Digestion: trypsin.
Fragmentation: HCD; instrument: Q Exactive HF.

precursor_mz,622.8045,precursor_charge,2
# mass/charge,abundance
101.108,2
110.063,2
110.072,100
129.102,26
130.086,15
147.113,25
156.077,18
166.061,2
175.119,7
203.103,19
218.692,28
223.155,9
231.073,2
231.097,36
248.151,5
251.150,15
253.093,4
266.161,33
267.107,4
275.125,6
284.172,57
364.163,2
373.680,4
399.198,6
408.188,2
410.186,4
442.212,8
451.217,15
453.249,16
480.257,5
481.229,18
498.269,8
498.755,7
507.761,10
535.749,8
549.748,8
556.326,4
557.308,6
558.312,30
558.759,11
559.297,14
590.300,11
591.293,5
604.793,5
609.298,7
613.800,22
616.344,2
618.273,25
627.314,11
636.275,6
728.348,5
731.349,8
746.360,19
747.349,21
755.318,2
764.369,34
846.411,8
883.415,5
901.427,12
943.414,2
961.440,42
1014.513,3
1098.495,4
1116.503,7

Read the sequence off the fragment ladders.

A precursor at m/z 622.8045 with charge 2+ means a neutral mass of 1243.594 Da.

y ladder, starting at 19.018 for water plus a proton, read from the C-terminus:
y1 147.113: +128.095 = K
y2 284.172: +137.059 = H
y3 399.198: +115.026 = D
y4 498.269: +99.071 = V
y5 627.314: +129.045 = E
y6 764.369: +137.055 = H
y7 901.427: +137.058 = H
y8 1014.513: +113.086 = L/I
Remainder from the last y ion to MH+: 230.09 = a gap that may be E + T (this step gives no order)

Here is the b series, read from the N-terminus and starting from a proton (1.007):
b2 231.097: +230.090 = a gap that may be E + T, or M + V (this step gives no order)
b ion 747.349: +516.252 = a gap that this step does not resolve
b ion 846.411: +99.062 = V
b ion 961.440: +115.029 = D
b ion 1098.495: +137.055 = H
Subtracting water and the last b ion from MH+: 128.10 = K

These singly charged ions give only part of the sequence: (230.090 Da)LHHEVDHK. I and L are not distinguished.

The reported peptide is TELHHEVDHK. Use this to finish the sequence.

230.090: TE, 230.090 by calculation
Total: 1243.595 Da calculated, 1243.594 Da from the precursor.

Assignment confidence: 0.99
Assigned peaks:
ion	m/z
y1	147.11
y2	284.17
y3	399.20
y4	498.27
y5	627.31
y6	764.37
y7	901.43
y7^2	451.22
y8	1014.51
y8^2	507.76
b2	231.10
b6	747.35
b7	846.41
b8	961.44
b8^2	481.23
b9	1098.50
b9^2	549.75
y1-H2O	129.10
y1-NH3	130.09
y2-H2O	266.16
y4-H2O	480.26
y5-H2O	609.30
y6-H2O	746.36
y6-H2O^2	373.68
y7-H2O	883.42
y7-H2O^2	442.21
y8-H2O^2	498.76
a2	203.10
prec-H2O^2	613.80
internal LH-CO	223.16
internal LH	251.15
internal DH	253.09
internal HE	267.11
internal HH	275.13
immonium K	101.11
immonium H	110.07